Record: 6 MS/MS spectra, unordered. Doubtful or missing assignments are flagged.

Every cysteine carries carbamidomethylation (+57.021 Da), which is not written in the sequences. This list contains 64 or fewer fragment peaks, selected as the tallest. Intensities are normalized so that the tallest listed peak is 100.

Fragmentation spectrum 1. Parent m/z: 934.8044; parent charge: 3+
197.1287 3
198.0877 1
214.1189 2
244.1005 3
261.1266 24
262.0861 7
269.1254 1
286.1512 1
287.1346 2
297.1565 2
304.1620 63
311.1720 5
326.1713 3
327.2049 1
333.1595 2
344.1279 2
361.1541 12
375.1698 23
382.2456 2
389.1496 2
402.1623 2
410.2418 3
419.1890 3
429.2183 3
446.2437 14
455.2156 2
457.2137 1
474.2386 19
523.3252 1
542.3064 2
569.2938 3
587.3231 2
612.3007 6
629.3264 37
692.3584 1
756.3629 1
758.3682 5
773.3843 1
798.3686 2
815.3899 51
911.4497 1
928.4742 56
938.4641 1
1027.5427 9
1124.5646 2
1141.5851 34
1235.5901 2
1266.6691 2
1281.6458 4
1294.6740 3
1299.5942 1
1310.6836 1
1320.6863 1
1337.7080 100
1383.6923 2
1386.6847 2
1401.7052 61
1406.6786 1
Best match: KHPSSTQCLVSVQ[Deamidated]KVIEGSEM[Oxidation]ELAK
ID confidence: 30%
Next best: KHPSSTQ[Deamidated]CLVSVQKVIEGSEM[Oxidation]ELAK 25%; QYTSIHHGVVEVDAAVTPEERHLSK 15%
Assigned peaks for the first candidate:
304.1620: y5++
1124.5646: y20-H2O++
1401.7052: prec++

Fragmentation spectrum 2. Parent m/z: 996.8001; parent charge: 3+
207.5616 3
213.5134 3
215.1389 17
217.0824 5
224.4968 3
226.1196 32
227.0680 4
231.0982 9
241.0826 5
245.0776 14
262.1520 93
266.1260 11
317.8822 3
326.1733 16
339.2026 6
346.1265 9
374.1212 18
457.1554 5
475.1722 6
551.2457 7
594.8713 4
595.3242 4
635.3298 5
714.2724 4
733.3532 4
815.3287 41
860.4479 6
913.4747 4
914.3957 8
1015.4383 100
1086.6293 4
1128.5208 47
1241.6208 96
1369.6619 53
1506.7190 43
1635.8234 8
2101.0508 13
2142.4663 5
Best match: LTEDEEGNPQLQQHQLITVTM[Dioxidation]SSDSR
ID confidence: 40%
Assigned peaks:
215.1389: b2
217.0824: internal-ED-CO
226.1196: internal-PQ
227.0680: internal-ED-H2O
231.0982: internal-TE
245.0776: internal-ED
262.1520: y2
266.1260: internal-QH
326.1733: b3-H2O
339.2026: internal-PQL
346.1265: internal-TED
374.1212: internal-EDE
475.1722: internal-TEDE
551.2457: y5
595.3242: internal-PQLQQ
714.2724: y6
815.3287: y7
914.3957: y8
1015.4383: y9
1128.5208: y10
1241.6208: y11
1369.6619: y12
1506.7190: y13
2101.0508: y18

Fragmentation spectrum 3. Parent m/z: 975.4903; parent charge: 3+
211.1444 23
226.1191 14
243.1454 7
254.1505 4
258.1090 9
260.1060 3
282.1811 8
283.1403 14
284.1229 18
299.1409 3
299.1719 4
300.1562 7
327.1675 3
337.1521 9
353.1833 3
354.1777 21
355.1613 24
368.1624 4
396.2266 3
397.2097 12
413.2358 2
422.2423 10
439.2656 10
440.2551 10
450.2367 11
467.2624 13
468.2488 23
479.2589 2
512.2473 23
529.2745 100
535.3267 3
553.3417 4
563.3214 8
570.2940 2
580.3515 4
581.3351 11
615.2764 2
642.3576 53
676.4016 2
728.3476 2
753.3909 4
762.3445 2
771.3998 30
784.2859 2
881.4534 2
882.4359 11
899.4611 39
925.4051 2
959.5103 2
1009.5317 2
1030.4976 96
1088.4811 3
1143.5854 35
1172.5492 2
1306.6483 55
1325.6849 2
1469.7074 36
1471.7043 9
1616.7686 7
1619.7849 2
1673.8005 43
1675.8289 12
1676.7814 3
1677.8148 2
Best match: LPAN[Deamidated]ALLGEENKGFYYLMQELPQER
ID confidence: 40%
Assigned peaks:
211.1444: b2
226.1191: internal-PQ
243.1454: internal-NK
258.1090: internal-QE
260.1060: internal-MQ
282.1811: b3
284.1229: internal-PAN[Deamidated]
300.1562: internal-N[Deamidated]AL
337.1521: internal-PQE-H2O
355.1613: internal-PQE
368.1624: internal-GFY
397.2097: b4
450.2367: y7++
468.2488: b5
512.2473: y4-NH3
529.2745: y4
563.3214: b6-H2O
581.3351: b6
642.3576: y5
676.4016: b7-H2O
753.3909: y6-H2O
771.3998: y6
881.4534: y7-H2O
882.4359: y7-NH3
899.4611: y7
1009.5317: b10
1030.4976: y8
1143.5854: y9
1306.6483: y10
1469.7074: y11
1616.7686: y12
1673.8005: y13

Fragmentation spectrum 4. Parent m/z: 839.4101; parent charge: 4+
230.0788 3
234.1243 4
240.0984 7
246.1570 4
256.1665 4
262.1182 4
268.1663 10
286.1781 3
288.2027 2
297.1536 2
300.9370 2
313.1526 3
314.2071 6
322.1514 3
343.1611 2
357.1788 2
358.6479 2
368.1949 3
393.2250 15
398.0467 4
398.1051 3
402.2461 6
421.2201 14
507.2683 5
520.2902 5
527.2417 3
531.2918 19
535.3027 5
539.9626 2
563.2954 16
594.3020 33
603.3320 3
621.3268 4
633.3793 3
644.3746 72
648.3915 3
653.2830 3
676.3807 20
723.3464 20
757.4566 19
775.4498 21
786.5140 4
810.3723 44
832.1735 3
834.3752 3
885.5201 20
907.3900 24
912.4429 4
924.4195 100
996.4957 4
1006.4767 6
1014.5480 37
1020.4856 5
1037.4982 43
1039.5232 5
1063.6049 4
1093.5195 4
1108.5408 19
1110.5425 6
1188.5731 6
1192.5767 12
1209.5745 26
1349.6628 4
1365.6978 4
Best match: SIIFEEHM[Oxidation]DKINSCFSANTVEQIIENLR selected as M+1
ID confidence: 90%
Theoretical neutral mass: 3352.6068 Da; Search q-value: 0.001
Assigned peaks:
288.2027: y2
314.2071: b3
357.1788: internal-VEQ
402.2461: y3
531.2918: y4
644.3746: y5
757.4566: y6
885.5201: y7
1014.5480: y8

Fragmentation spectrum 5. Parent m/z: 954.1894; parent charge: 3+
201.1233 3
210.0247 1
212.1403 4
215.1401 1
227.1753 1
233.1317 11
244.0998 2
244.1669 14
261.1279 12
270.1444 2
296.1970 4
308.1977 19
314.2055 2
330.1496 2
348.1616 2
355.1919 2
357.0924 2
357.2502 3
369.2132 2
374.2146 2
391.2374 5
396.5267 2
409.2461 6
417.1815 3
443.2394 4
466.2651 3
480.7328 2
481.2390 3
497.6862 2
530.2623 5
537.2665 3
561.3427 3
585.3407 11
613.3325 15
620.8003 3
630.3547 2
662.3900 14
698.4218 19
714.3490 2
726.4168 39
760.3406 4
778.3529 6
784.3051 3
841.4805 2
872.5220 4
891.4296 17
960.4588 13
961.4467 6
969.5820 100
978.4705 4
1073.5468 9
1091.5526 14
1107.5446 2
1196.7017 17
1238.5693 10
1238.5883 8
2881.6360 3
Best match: TPAM[Dioxidation]LTMISLM[Oxidation]LLSLGGLPPLTGFLPK
ID confidence: 55%
Next best: TPAMLTM[Dioxidation]ISLM[Oxidation]LLSLGGLPPLTGFLPK 35%
Positional isomers that this scan does not fully resolve.
Assigned peaks for the first candidate:
201.1233: internal-IS
215.1401: internal-LT
227.1753: internal-LL
233.1317: internal-LM[Oxidation]-CO
244.1669: y2
261.1279: internal-LM[Oxidation]
270.1444: b3
308.1977: internal-LPP
348.1616: internal-AM[Dioxidation]L
357.2502: y3
369.2132: internal-PLTG
374.2146: internal-LM[Oxidation]L
409.2461: internal-PPLT
466.2651: internal-PPLTG
561.3427: y5
613.3325: internal-PPLTGF
662.3900: y6
760.3406: b7-H2O
778.3529: b7
872.5220: y8
891.4296: b8
960.4588: b9-H2O
969.5820: y9
978.4705: b9
1073.5468: b10-H2O
1091.5526: b10
1196.7017: y12
1238.5883: b11

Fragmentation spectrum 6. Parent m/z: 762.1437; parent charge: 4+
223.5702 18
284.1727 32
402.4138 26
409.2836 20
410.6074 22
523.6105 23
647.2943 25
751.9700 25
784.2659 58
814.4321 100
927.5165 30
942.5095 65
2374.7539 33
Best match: KEGSVVVDLAAEAGGNFETTKPGELYVHK
ID confidence: 60%
Assigned peaks:
284.1727: y2
814.4321: b8
927.5165: b9
942.5095: y8

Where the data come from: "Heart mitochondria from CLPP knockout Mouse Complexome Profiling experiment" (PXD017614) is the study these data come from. Origin (species): Mus musculus. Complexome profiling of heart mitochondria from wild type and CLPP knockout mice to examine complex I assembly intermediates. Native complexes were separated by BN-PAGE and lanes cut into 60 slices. Digestion enzyme: trypsin. Run on Q Exactive. Peaks come from MaxQuant's processed lists, in which most multiply charged fragments are given as 1+.